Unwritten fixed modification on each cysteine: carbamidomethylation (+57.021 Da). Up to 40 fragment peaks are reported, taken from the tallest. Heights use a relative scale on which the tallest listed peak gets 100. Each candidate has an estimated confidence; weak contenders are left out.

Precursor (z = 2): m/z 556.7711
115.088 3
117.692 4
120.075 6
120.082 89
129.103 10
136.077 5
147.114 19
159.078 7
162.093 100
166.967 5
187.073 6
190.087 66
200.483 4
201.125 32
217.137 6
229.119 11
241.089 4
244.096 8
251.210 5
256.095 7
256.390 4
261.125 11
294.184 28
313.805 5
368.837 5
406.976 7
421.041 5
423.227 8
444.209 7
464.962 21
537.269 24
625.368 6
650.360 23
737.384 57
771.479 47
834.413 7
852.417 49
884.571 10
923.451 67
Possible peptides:
- [Acetyl]-FADSLNEFK 0.99
Chemical formula: C51H73N11O17
Theoretical neutral mass: 1111.5186 Da
Source protein: Rho GTPase-activating protein 26 (ARHGAP26, Q9UNA1)
Residues: 60-68
Protein's organism: Homo sapiens
Order taken from the database: none
Annotated peaks: imm F (120.082) | y1-H2O (129.103) | y1 (147.114) | int(AD-CO) (159.078) | a1 (162.093) | int(AD) (187.073) | b1 (190.087) | int(SL) (201.125) | int(NE) (244.096) | b2 (261.125) | y2 (294.184) | y3 (423.227) | int(SLNE) (444.209) | y4 (537.269) | y5 (650.360) | y6 (737.384) | y7-H2O (834.413) | y7 (852.417) | y8 (923.451)

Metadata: The biological source of the sample is Homo sapiens. The protease used was trypsin. Which fragmentation method? HCD.